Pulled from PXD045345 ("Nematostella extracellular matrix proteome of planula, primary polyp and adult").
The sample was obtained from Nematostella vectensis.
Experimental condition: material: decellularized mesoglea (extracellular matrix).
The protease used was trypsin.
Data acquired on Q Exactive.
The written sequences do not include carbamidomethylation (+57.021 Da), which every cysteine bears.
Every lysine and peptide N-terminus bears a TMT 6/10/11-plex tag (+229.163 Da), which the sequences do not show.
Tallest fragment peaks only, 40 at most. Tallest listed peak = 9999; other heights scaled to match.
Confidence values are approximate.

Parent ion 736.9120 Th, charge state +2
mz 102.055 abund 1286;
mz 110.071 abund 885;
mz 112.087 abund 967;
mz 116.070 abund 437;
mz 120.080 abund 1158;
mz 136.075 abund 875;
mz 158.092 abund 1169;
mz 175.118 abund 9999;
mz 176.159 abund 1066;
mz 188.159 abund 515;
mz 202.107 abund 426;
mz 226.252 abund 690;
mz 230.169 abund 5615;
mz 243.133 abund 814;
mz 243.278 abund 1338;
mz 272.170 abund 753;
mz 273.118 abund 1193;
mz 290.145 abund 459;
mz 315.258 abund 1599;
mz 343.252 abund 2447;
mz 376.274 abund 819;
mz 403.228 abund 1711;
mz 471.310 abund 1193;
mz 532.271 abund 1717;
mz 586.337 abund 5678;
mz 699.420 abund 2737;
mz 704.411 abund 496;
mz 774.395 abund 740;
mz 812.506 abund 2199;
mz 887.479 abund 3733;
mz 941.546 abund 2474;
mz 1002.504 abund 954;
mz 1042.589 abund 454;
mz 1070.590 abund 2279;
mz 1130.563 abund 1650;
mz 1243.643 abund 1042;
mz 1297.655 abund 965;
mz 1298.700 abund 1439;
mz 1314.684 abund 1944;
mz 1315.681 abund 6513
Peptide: LQDILEEIDR (99%)
PTMs: only the fixed ones
Chemical formula: C61[13C]4H110N15[15N]O22
Calculated mass: 1471.8085 Da
Precursor error: +0.6 ppm
Matched intensity: 73%
Backbone bonds with an ion: 9 of 9
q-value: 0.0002
Source protein: EH domain-containing protein (NEMVEDRAFT_v1g241115, A7RW68)
Observed mass: 1471.809 Da
Order not shown by the fragments: none
Peak assignments:
mz 102.055 abund 1286 [E immonium];
mz 110.071 abund 885 [?];
mz 112.087 abund 967 [R-NH3 immonium];
mz 116.070 abund 437 [?];
mz 120.080 abund 1158 [?];
mz 136.075 abund 875 [?];
mz 158.092 abund 1169 [y(1)-NH3];
mz 175.118 abund 9999 [y(1)];
mz 176.159 abund 1066 [?];
mz 188.159 abund 515 [?];
mz 202.107 abund 426 [?];
mz 226.252 abund 690 [?];
mz 230.169 abund 5615 [tag ion];
mz 243.133 abund 814 [LE internal];
mz 243.278 abund 1338 [?];
mz 272.170 abund 753 [?];
mz 273.118 abund 1193 [y(2)-NH3];
mz 290.145 abund 459 [y(2)];
mz 315.258 abund 1599 [a(1)];
mz 343.252 abund 2447 [b(1)];
mz 376.274 abund 819 [?];
mz 403.228 abund 1711 [y(3)];
mz 471.310 abund 1193 [b(2)];
mz 532.271 abund 1717 [y(4)];
mz 586.337 abund 5678 [b(3)];
mz 699.420 abund 2737 [b(4)];
mz 704.411 abund 496 [?];
mz 774.395 abund 740 [y(6)];
mz 812.506 abund 2199 [b(5)];
mz 887.479 abund 3733 [y(7)];
mz 941.546 abund 2474 [b(6)];
mz 1002.504 abund 954 [y(8)];
mz 1042.589 abund 454 [a(7)];
mz 1070.590 abund 2279 [b(7)];
mz 1130.563 abund 1650 [y(9)];
mz 1243.643 abund 1042 [?];
mz 1297.655 abund 965 [?];
mz 1298.700 abund 1439 [b(9)];
mz 1314.684 abund 1944 [?];
mz 1315.681 abund 6513 [?]